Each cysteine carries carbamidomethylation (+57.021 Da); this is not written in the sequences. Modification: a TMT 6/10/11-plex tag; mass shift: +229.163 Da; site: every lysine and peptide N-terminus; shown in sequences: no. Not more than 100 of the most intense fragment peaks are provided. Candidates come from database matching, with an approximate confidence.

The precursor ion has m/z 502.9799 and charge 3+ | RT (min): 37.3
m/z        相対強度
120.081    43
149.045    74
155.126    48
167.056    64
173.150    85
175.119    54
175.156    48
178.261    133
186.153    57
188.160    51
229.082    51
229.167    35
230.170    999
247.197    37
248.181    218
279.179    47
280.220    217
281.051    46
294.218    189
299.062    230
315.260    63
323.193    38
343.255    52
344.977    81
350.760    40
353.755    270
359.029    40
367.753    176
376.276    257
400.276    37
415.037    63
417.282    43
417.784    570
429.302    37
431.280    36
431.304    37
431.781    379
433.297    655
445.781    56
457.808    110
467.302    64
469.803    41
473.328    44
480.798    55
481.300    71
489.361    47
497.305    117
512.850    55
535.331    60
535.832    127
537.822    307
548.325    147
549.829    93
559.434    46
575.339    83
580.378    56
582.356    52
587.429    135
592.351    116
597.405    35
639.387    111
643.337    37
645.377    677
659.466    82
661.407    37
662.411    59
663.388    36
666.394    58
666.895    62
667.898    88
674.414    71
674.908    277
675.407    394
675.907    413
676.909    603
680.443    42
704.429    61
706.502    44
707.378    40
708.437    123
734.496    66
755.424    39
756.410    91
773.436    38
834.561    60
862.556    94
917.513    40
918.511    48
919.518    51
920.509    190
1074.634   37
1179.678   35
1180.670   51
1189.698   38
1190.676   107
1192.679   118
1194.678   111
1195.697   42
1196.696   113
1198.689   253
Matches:
* KFQPDGK, probability 99%
Modified residues: only the fixed ones
Elemental formula: C61[13C]12H118N13[15N]3O17
Mass error: +0.3 ppm
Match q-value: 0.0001
Order not shown by the fragments: none
Peak annotations:
230.17	intact tag
645.38	y4
433.30	y2
431.78	b3^2+
537.82	b5^2+
376.28	y1
920.51	y6
294.22	b1^2+
367.75	b2^2+
548.33	y3
587.43	b1
497.31	prec-NH3^3+
862.56	b3
756.41	y5-NH3
734.50	b2
834.56	a3
559.43	a1
706.50	a2
120.08	immonium F
755.42	y5-H2O
323.19	y4^2+
773.44	y5
1074.63	b5

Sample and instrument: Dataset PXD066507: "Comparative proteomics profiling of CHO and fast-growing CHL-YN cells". This one is from Cricetulus griseus. The sample: tmt channels: CHO-K1-IgG cells, CHL-YN-IgG cells, lung tissue (triplicates); fraction: 24. The peptides come from proteins digested with trypsin. Spectra were acquired by HCD fragmentation; the instrument was Orbitrap Fusion Lumos.